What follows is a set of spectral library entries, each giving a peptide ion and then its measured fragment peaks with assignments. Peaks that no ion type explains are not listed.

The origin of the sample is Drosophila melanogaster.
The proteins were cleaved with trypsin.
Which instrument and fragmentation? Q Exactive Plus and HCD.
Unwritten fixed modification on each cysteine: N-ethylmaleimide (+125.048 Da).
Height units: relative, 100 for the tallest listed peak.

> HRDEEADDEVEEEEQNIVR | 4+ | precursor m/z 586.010
(175.119 28) y1
(201.124 4) internal EV-CO
(229.119 3) internal EV
(231.098 4) internal EE-CO
(241.082 19) internal EE-H2O
(259.093 13) internal EE
(274.188 23) y2
(387.272 11) y3
(427.176 8) b7++
(475.685 4) b8-H2O++
(484.689 48) b8++
(501.315 27) y4
(540.204 6) b9-H2O++
(549.211 100) b9++
(598.745 35) b10++
(612.346 10) y5-NH3
(629.374 30) y5
(654.262 3) b11-H2O++
(663.266 34) b11++
(667.278 5) b5
(718.782 5) b12-H2O++
(727.788 19) b12++
(738.318 3) b6
(740.406 3) y6-H2O
(741.389 5) y6-NH3
(758.415 25) y6
(792.308 9) b13++
(853.338 15) b7
(856.829 5) b14++
(869.451 3) y7-H2O
(887.459 17) y7
(968.371 11) b8
(977.880 4) b16++
(998.494 5) y8-H2O
(1016.502 13) y8
(1097.414 24) b9
(1145.545 4) y9
(1196.480 8) b10
(1325.529 4) b11
Match probability: 99%